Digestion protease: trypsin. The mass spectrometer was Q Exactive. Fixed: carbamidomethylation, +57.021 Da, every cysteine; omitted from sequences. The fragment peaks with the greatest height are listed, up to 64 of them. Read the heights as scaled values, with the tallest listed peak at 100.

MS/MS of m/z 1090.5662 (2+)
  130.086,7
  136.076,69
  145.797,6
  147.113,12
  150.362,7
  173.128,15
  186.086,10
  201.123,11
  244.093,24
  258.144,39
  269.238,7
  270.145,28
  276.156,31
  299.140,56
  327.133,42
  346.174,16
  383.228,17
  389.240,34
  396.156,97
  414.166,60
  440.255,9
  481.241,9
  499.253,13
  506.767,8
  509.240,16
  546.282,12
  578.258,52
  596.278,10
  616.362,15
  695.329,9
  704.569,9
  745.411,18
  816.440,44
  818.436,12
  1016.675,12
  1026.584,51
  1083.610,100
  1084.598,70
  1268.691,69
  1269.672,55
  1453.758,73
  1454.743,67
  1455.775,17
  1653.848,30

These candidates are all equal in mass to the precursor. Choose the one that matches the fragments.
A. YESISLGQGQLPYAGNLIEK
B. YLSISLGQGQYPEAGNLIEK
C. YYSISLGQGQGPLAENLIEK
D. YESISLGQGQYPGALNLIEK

C, namely YYSISLGQGQGPLAENLIEK. Matching b and y ions: 4 for A, 4 for B, 12 for C and 4 for D.

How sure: 99%
Annotated peaks:
147.113  y1
276.156  y2
389.240  y3
616.362  y5
745.411  y6
816.440  y7
1026.584  y9
1083.610  y10
1268.691  y12
1453.758  y14
327.133  b2
414.166  b3
130.086  y1-NH3
258.144  y2-H2O
818.436  y16-H2O 2+
396.156  b3-H2O
509.240  b4-H2O
596.278  b5-H2O
299.140  a2
173.128  internal SI-CO
186.086  internal GQ
201.123  internal SI
244.093  internal EN
136.076  immonium Y